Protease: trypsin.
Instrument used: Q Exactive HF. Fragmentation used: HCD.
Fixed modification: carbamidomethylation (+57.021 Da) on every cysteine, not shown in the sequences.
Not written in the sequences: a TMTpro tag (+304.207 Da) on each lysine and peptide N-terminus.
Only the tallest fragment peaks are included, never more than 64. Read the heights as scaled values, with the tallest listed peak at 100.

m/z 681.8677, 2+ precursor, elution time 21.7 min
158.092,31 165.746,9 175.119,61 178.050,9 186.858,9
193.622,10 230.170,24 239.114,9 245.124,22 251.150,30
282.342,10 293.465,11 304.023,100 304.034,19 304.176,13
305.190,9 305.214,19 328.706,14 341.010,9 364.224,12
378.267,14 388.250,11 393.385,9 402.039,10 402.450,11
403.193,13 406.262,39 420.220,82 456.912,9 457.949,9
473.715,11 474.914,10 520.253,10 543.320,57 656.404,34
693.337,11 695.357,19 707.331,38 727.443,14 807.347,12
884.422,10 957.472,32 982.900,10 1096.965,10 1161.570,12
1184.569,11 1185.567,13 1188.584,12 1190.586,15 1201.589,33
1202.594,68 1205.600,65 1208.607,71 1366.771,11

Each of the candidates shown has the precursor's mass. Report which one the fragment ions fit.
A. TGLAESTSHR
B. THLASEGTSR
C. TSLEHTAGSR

THLASEGTSR, choice B.

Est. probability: 99%
Peak labels: y1-NH3 at 158.092, y1 at 175.119, y2-NH3 at 245.124, cleaved tag at 305.214, a1 at 378.267, y4-NH3 at 403.193, b1 at 406.262, y4 at 420.220, b2 at 543.320, b3 at 656.404, y7 at 707.331, b4 at 727.443, y9 at 957.472